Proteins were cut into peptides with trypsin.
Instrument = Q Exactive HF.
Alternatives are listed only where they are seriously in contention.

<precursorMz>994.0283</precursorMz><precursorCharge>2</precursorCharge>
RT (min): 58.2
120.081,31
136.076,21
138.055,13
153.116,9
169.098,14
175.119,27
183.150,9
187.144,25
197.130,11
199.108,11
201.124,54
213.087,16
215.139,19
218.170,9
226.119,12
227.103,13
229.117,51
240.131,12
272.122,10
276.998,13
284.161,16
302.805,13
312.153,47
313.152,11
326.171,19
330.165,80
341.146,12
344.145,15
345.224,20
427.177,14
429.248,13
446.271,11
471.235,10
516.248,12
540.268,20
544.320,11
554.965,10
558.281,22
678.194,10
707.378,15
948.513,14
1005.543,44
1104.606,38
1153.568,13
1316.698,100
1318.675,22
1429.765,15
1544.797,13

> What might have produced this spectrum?
DLTLDLPDVGLQYAQVAR (confident)

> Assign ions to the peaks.
175.119: y_1, 345.224: y_3, 544.320: y_5, 707.378: y_6, 948.513: y_8, 1005.543: y_9, 1104.606: y_10, 1316.698: y_12, 1429.765: y_13, 1544.797: y_14, 229.117: b_2, 330.165: b_3, 558.281: b_5, 312.153: b_3-18, 540.268: b_5-18, 201.124: a_2, 187.144: internal-LT-28, 213.087: internal-PD, 215.139: internal-LT, 272.122: internal-DVG, 326.171: internal-DLP, 136.076: immonium Y

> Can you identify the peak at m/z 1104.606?
You are looking at y_10 at m/z 1104.606, which corresponds to the last 10 residues (VGLQYAQVAR), charge 1+.

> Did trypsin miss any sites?
No, none.